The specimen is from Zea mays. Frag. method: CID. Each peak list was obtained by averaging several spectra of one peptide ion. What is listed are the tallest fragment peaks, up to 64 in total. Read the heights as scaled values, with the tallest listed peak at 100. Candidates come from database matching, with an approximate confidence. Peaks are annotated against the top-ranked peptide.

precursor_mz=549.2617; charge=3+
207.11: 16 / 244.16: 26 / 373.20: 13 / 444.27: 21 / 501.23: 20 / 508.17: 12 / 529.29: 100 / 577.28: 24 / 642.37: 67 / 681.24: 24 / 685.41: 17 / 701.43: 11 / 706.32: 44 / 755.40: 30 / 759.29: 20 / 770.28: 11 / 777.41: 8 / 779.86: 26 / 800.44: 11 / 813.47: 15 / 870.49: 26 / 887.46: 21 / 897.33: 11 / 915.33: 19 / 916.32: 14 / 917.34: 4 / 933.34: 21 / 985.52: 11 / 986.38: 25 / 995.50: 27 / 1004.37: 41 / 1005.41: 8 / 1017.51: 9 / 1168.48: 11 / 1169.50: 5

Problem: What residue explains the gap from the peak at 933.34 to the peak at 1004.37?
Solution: Difference 71.03, in line with alanine (A) (residue mass 71.04).

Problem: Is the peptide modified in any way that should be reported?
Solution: The answer is no.

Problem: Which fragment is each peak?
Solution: [(529.29, "y5"), (642.37, "y6"), (706.32, "y13 2+"), (1004.37, "b9"), (779.86, "y14 2+"), (244.16, "y2"), (986.38, "b9-H2O"), (577.28, "y11 2+"), (887.46, "y9"), (933.34, "b8"), (759.29, "b6"), (915.33, "b8-H2O"), (207.11, "a2"), (916.32, "b8-H2O isotope"), (373.20, "y3"), (800.44, "y8"), (917.34, "b8-H2O 2nd isotope")]

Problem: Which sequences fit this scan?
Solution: SFEEHESSALGVEPK
Match probability: 0.99

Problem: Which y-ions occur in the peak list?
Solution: y2, y3, y5, y6, y8, y9, y11, y13 and y14.

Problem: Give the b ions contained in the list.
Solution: b6, b8 and b9.

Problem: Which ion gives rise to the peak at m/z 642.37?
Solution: The signal at m/z 642.37 corresponds to y6, namely the last 6 residues (LGVEPK), charge 1+.

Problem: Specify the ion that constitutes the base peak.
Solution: It is y5 at m/z 529.29: the last 5 residues (GVEPK), charge 1+.